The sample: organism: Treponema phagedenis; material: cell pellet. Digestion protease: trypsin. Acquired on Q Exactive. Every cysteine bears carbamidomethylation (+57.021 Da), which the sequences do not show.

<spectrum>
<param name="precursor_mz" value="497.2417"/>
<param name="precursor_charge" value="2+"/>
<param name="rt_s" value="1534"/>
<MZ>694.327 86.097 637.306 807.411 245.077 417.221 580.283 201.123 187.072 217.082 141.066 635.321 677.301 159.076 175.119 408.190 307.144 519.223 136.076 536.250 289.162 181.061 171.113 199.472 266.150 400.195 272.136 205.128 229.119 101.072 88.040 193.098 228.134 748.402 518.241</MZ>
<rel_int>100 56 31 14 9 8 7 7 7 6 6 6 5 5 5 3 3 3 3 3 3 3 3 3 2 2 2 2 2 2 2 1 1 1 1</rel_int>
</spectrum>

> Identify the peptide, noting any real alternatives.
1. ADLGGYQNR (prob. 99%)

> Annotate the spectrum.
86.097 = Imm-L/I | 88.040 = Imm-D | 101.072 = Imm-Q | 136.076 = Imm-Y | 159.076 = a2 | 171.113 = internal LG | 175.119 = y1 | 187.072 = b2 | 201.123 = internal DL-CO | 228.134 = internal LGG | 229.119 = internal DL | 272.136 = y2-NH3 | 289.162 = y2 | 400.195 = y3-NH3 | 417.221 = y3 | 580.283 = y4 | 637.306 = y5 | 677.301 = y6-NH3 | 694.327 = y6 | 807.411 = y7
Further peaks fit a co-eluting peptide: DELVQTCK (2+), giving 245.077 = b2 | 307.144 = y2 | 408.190 = y3 | 536.250 = y4 | 635.321 = y5 | 748.402 = y6